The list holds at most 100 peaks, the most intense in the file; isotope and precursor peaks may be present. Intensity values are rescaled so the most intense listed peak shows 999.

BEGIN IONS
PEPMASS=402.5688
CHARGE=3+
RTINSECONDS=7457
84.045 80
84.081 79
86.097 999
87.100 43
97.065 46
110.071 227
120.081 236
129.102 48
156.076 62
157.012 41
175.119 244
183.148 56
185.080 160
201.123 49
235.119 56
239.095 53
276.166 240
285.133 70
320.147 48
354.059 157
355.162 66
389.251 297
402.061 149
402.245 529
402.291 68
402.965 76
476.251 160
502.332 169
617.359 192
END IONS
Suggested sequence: KM[+15.9949]SLIDLLTR
Estimated confidence: 99%
Modifications: oxidation on M2
Chemical formula: C52H96N14O16S
Theoretical neutral mass: 1204.6849 Da
Precursor mass error: -0.3 ppm
Intensity explained: 53%
Bonds covered: 6 of 9
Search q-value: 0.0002
Protein: Zinc-regulated transporter 3 (ZRT3, P34240)
Organism: Saccharomyces cerevisiae
Labelled peaks: 84.08 -> imm. K-NH3, 86.10 -> imm. L/I, 87.10 -> imm. L/I+i, 175.12 -> y1, 201.12 -> int(SL), 276.17 -> y2, 389.25 -> y3, 476.25 -> b4, 502.33 -> y4, 617.36 -> y5

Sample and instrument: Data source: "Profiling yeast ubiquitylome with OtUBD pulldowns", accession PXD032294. This one is from Saccharomyces cerevisiae. Conditions of this sample: material: whole cell lysate, affinity pulldown eluate; medium: YPD; time: mid-exponential phase. The protease here was trypsin. The instrument used was Q Exactive.